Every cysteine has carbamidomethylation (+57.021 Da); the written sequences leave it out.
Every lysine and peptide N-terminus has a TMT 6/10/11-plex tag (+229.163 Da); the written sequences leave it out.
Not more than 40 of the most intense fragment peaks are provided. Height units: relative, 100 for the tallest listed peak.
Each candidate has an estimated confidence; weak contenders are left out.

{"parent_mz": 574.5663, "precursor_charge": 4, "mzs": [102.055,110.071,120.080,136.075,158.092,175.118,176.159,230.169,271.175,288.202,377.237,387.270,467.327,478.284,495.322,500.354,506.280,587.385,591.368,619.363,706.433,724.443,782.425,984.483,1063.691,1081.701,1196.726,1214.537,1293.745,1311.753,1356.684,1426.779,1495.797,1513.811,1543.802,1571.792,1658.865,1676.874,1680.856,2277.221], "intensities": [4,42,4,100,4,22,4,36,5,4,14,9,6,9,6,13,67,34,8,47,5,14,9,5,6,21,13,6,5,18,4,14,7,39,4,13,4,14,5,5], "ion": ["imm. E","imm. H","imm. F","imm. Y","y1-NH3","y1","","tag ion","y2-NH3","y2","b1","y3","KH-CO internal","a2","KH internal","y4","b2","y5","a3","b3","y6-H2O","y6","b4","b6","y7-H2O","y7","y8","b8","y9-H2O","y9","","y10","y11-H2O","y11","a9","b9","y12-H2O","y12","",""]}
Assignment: FEIYSDDDKHSLVIR (firm, 99%)
Precursor mass error: +2.1 ppm | Cleavages seen: 14 of 14 | Source protein: Ig-like domain-containing protein (NEMVEDRAFT_v1g81070, A7RGM2) | Position in protein: 502-516 | Taxon: Nematostella vectensis | Measured neutral mass: 2294.236 Da

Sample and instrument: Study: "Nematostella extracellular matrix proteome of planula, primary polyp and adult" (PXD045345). Species of origin: Nematostella vectensis. Recorded for this sample: material: decellularized mesoglea (extracellular matrix). Enzyme used for proteolysis: trypsin. What were the spectra measured on? Q Exactive.